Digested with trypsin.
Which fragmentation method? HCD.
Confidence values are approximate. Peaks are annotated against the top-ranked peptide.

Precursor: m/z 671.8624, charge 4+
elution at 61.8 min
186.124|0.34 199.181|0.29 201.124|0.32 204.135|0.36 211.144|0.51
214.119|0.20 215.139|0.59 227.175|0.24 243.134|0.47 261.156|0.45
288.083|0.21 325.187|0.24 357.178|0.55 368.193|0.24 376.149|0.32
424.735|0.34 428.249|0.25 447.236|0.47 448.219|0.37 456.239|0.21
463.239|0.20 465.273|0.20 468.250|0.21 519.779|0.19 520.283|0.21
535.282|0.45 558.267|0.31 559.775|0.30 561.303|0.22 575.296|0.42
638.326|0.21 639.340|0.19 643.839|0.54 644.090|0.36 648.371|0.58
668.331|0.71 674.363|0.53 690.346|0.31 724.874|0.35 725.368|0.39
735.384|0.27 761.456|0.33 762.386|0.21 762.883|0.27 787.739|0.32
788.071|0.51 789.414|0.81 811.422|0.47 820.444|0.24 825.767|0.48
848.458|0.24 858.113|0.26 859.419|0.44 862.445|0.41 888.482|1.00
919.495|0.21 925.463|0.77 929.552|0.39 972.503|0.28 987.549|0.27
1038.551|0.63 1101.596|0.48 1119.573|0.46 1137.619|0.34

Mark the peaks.
y2 +GK = 204.14; y3 +G = 261.16; y4 +W = 447.24; y5 +Q = 575.30; y6 +V = 674.36; y7 +H = 811.42; y8 +N = 925.46; y8 2+ = 463.24; y9 +L = 1038.55; y9 2+ = 519.78; y10 +V = 1137.62; y14 2+ = 762.39; y16 2+ +SI = 862.45; y22 3+ = 787.74; b2 +IP = 211.14; b8 = 848.46; b8 2+ = 424.74; b14 2+ = 724.87; y2-H2O = 186.12; y5-NH3 = 558.27; int(DGD) = 288.08; int(PLN) = 325.19; y9 2+ isotope = 520.28; y14 2+ isotope = 762.88; y22 3+ isotope = 788.07

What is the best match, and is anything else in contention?
#1 IPLNSVSHLSIDGDVVLNHVQWGGK (0.99)

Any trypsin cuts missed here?
No.